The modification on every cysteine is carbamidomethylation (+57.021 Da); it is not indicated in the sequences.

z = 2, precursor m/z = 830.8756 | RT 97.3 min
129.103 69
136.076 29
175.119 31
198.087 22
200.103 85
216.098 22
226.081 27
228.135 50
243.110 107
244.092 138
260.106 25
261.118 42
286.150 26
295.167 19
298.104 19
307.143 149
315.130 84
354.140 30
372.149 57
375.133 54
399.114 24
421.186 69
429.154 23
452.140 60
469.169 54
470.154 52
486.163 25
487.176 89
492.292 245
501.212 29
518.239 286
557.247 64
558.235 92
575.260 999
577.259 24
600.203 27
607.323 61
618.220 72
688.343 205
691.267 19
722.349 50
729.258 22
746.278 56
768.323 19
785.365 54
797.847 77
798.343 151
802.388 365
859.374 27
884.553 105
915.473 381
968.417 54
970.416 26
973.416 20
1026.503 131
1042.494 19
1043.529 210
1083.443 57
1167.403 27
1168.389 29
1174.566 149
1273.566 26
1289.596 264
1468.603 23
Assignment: GDAQDMQLNIGPNCK 99%
Explained intensity: 74%; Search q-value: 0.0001; From protein: Urease accessory protein UreH (ureH, Q9ZMZ8); Position in protein: 60-74; Precursor neutral mass: 1659.737 Da; Residues the ladder does not order: G1-A3, C14-K15
What each peak is:
129.103 69 y1-H2O
136.076 29 ?
175.119 31 ?
198.087 22 ?
200.103 85 int AQ
216.098 22 a3
226.081 27 b3-H2O
228.135 50 int LN
243.110 107 ?
244.092 138 b3
260.106 25 int MQ
261.118 42 ?
286.150 26 ?
295.167 19 ?
298.104 19 ?
307.143 149 y2
315.130 84 int DAQ
354.140 30 b4-H2O
372.149 57 b4
375.133 54 int QDM
399.114 24 ?
421.186 69 y3
429.154 23 int GPNC
452.140 60 ?
469.169 54 b5-H2O
470.154 52 b5-NH3
486.163 25 ?
487.176 89 b5
492.292 245 ?
501.212 29 y4-NH3
518.239 286 y4
557.247 64 ?
558.235 92 y5-NH3
575.260 999 y5
577.259 24 ?
600.203 27 b6-H2O
607.323 61 ?
618.220 72 b6
688.343 205 y6
691.267 19 ?
722.349 50 ?
729.258 22 ?
746.278 56 b7
768.323 19 ?
785.365 54 y7-NH3
797.847 77 ?
798.343 151 ?
802.388 365 y7
859.374 27 ?
884.553 105 ?
915.473 381 y8
968.417 54 ?
970.416 26 ?
973.416 20 ?
1026.503 131 y9-NH3
1042.494 19 ?
1043.529 210 y9
1083.443 57 ?
1167.403 27 ?
1168.389 29 ?
1174.566 149 y10
1273.566 26 ?
1289.596 264 y11
1468.603 23 ?
Likely co-fragmented peptide: KGNM(ox)EDMDDDFGLR, 2+, precursor 829.84. Ions: 175.119 y1, 492.292 y4, 607.323 y5, 691.267 b6, 722.349 y6, 968.417 y8, 1083.443 y9

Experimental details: Experimental condition: organism: Helicobacter pylori. Protease: trypsin.